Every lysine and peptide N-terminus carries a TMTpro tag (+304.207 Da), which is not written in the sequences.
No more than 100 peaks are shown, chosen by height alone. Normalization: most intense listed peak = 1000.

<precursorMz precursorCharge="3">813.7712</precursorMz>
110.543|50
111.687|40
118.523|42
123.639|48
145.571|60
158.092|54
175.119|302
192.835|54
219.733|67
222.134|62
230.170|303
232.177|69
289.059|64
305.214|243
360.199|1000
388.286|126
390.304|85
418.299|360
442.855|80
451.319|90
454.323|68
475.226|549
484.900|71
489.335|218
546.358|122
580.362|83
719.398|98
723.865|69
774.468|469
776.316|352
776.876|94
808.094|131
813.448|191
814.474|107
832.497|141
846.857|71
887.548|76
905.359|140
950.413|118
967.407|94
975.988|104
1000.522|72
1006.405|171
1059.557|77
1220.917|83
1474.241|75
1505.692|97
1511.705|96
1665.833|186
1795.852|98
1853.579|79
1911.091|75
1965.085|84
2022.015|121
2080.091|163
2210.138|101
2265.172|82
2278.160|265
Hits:
1) LAGLDINKTEGEDDGQR, near certain
Mods: only the fixed ones; Elemental formula: C90[13C]14H173N25[15N]4O37; Calculated monoisotopic mass: 2438.2898 Da; Mass error: +0.8 ppm; Cleavages seen: 11 of 16; Taxon: Mus musculus; Residues the ladder does not order: L4-D5, N7-K8, G11-D13, G15-Q16
Annotated peaks: 175.119 is y1+; 360.199 is y3+; 475.226 is y4+; 776.316 is y7+; 905.359 is y8+; 1006.405 is y9+; 776.876 is y11++; 1665.833 is y12+; 975.988 is y15++; 2022.015 is y16+; 418.299 is b1+; 489.335 is b2+; 546.358 is b3+; 774.468 is b5+; 887.548 is b6+; 832.497 is b10++; 1965.085 is b13+; 2080.091 is b14+; 2265.172 is b16+; 158.092 is y1-NH3+; 390.304 is a1+; 808.094 is p-NH3+++; 305.214 is cleaved tag

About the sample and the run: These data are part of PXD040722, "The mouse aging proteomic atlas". The origin of the sample is Mus musculus. The sample: strain: C57BL/6J; genotype: wild type; mixed in run: ages 6, 15, 24 and 30 months. Peptides were produced with trypsin as the protease. Instrument: Orbitrap Fusion Lumos.